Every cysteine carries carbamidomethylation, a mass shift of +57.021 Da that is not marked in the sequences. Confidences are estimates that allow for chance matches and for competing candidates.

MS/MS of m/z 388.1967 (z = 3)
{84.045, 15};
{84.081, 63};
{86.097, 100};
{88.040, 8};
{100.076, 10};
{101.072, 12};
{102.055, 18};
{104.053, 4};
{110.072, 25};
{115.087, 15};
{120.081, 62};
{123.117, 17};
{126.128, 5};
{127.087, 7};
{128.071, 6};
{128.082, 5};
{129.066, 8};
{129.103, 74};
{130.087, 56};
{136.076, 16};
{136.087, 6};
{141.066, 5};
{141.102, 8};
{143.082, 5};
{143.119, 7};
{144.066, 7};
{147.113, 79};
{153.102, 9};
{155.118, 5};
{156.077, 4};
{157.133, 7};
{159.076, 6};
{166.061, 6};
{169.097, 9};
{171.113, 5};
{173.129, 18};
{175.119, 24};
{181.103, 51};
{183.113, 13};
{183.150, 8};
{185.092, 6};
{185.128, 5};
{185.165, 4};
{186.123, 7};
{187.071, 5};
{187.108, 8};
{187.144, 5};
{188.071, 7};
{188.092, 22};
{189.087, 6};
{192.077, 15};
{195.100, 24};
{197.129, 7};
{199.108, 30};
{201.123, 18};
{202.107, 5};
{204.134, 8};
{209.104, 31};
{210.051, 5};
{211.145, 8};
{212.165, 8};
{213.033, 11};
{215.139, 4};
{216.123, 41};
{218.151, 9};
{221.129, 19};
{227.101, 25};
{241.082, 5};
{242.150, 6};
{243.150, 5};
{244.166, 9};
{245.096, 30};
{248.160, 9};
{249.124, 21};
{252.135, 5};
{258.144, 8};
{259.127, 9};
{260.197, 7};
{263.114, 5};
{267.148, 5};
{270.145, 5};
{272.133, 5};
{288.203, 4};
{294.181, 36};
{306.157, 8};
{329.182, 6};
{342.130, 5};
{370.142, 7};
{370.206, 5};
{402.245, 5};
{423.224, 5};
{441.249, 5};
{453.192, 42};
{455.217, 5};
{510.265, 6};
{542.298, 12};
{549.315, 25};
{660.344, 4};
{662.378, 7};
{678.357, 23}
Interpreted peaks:
  147.113 y1 +K
  294.181 y2 +F
  441.249 y3 +F
  221.129 y3++
  542.298 y4 +T
  209.104 b2 +AH
  306.157 b3 +P
  453.192 b4 +M(ox)
  227.101 b4++
  129.103 y1-H2O
  130.087 y1-NH3
  252.135 int(PAT-H2O)
  270.145 int(PAT)
  84.081 imm. K-NH3
  104.053 imm. M
  110.072 imm. H
  120.081 imm. F
Proposed peptide: AHPM(ox)PATFFK
Confidence in the match: 99%
Close rivals: none close
Chemical formula: C55H79N13O13S | Mass error: +3.6 ppm | Bonds covered: 7 of 9 | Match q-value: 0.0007 | From protein: 4-hydroxyphenylpyruvate dioxygenase (hpd-1, Q22633) | Position in protein: 161-170 | Organism: Caenorhabditis elegans | Residues the ladder does not order: A1-H2, P5-A6

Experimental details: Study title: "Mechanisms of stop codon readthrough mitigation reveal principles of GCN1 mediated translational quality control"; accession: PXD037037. Organisms in this study: Caenorhabditis elegans and Homo sapiens. For digestion, trypsin was used. Acquired on Q Exactive HF with HCD.